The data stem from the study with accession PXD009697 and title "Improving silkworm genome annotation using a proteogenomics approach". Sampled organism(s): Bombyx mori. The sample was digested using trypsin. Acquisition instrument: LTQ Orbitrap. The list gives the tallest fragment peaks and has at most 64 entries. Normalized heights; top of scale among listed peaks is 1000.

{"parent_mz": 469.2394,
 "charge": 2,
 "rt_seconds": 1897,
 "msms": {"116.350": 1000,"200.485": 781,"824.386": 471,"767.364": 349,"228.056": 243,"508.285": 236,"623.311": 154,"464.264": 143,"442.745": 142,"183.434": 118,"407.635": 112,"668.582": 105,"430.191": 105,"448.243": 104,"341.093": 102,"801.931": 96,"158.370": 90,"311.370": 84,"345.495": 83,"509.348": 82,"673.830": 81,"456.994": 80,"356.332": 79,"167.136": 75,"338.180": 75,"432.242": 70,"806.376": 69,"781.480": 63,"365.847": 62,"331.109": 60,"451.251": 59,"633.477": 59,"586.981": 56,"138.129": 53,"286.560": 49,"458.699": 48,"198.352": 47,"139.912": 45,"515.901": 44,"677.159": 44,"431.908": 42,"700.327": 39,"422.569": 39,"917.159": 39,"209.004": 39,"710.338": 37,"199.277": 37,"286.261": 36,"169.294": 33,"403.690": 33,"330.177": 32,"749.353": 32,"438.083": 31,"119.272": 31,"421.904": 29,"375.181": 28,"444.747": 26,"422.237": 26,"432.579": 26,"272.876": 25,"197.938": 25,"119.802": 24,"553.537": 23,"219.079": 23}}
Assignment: IGGSDGLYR
Reliability: 0.99
Lower-ranked matches: none in contention
Modifications: none
Elemental formula: C40H64N12O14
Monoisotopic mass: 936.4665 Da
Backbone bonds with an ion: 6 of 8
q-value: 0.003
Protein's organism: Bombyx mori
Termini: one end was not made by the enzyme
Order not shown by the fragments: G6-L7, Y8-R9
Peak annotations: y2 (338.180), y7-H2O++ (375.181), y8-H2O++ (403.690), b5 (430.191), y4 (508.285), y5 (623.311), y6 (710.338), y7-H2O (749.353), y7 (767.364), y8-H2O (806.376), y8 (824.386)